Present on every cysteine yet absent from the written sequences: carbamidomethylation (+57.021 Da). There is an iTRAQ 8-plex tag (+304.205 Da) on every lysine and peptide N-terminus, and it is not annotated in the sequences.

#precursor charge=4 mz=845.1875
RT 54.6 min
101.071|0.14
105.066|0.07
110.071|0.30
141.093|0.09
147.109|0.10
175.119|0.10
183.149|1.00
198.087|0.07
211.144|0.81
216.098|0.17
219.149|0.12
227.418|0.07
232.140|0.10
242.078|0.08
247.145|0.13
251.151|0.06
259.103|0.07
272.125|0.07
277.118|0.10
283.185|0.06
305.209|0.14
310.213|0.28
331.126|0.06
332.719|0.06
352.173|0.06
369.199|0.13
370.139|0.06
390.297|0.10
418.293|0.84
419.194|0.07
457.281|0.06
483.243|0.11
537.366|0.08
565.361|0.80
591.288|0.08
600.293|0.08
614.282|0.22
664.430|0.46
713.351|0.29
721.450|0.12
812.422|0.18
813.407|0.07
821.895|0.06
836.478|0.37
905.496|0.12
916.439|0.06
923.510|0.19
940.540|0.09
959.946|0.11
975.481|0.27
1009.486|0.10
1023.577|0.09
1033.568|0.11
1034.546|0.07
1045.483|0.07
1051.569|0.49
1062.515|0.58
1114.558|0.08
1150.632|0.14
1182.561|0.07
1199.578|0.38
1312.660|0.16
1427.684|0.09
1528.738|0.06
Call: IFVGDSQVPIVFENTDLHSYVVMNHGR
Est. probability: 0.99
Other possibilities: -
Mods: only the fixed ones
Molecular formula: C145[13C]7H233N40[15N]O44S
Calculated monoisotopic mass: 3376.7181 Da
Cleavages seen: 25 of 26
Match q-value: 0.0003
Order not shown by the fragments: P9-I10
Matched peaks: Q immonium = 101.07; H immonium = 110.07; y1 = 175.12; int. PI-CO = 183.15; int. SQ-H2O = 198.09; int. PI = 211.14; int. SQ = 216.10; int. FV-CO = 219.15; y2 = 232.14; int. FV = 247.15; int. LH = 251.15; int. VGD = 272.13; int. FE = 277.12; int. VPI = 310.21; int. DSQ = 331.13; y3-NH3 = 352.17; y3 = 369.20; a1 = 390.30; b1 = 418.29; int. FVGD = 419.19; int. PIVF = 457.28; y4 = 483.24; a2 = 537.37; b2 = 565.36; y15+++ = 591.29; y10++ = 600.29; y5 = 614.28; b3 = 664.43; y6 = 713.35; b4 = 721.45; y7 = 812.42; y14++ = 821.90; b5 = 836.48; b6-H2O = 905.50; b6 = 923.51; y16++ = 959.95; y8 = 975.48; y17++ = 1009.49; a7 = 1023.58; b7-H2O = 1033.57; b7-NH3 = 1034.55; y9-NH3 = 1045.48; b7 = 1051.57; y9 = 1062.52; y19++ = 1114.56; b8 = 1150.63; y10-NH3 = 1182.56; y10 = 1199.58; y11 = 1312.66; y12 = 1427.68; y13 = 1528.74

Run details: In terms of species, the sample is from Capra hircus. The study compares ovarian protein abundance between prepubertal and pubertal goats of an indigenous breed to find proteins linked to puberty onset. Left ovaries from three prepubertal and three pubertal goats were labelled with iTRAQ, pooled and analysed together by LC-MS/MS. Sample conditions: strain: Anhui white goat; material: ovary; itraq mix: prepubertal and pubertal ovaries. Proteins were digested with trypsin. Spectrometer: Q Exactive HF.